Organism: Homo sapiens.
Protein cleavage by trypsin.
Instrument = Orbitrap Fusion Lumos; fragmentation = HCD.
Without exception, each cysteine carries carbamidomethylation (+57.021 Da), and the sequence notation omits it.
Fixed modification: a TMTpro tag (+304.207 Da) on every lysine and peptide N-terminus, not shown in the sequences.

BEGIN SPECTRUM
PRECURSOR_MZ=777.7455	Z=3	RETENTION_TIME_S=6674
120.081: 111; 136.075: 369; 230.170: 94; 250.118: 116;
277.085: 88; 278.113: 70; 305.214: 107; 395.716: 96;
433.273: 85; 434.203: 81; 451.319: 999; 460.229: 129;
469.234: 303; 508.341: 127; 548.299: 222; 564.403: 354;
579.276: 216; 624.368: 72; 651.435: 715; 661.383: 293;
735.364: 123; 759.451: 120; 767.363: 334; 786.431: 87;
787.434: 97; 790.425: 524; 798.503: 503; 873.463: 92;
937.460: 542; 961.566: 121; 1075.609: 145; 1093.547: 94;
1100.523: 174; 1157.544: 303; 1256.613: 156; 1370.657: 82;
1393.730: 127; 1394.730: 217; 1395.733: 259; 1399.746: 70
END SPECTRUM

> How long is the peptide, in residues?
14 residues long.

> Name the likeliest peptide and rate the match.
1) QDLEM[Oxidation]YGVNYFSIK (high, 99%)

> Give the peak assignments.
| m/z | ion |
|---|---|
| 120.081 | imm. F |
| 136.075 | imm. Y |
| 250.118 | internal-NY-CO |
| 277.085 | internal-EM[Oxidation] |
| 278.113 | internal-NY |
| 305.214 | whole tag |
| 433.273 | b1+ |
| 434.203 | internal-YGVN |
| 451.319 | y1+ |
| 548.299 | b2+ |
| 564.403 | y2+ |
| 651.435 | y3+ |
| 661.383 | b3+ |
| 790.425 | b4+ |
| 798.503 | y4+ |
| 873.463 | b5-CH4SO+ |
| 937.460 | b5+ |
| 961.566 | y5+ |
| 1075.609 | y6+ |
| 1093.547 | b7-CH4SO+ |
| 1100.523 | b6+ |
| 1157.544 | b7+ |
| 1256.613 | b8+ |
| 1370.657 | b9+ |

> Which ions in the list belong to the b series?
b1, b2, b3, b4, b5, b6, b7, b8 and b9.

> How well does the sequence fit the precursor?
m/z (calc) = 777.7444; error = +1.4 ppm.

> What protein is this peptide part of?
Moesin (MSN, P26038), residues 196 to 209.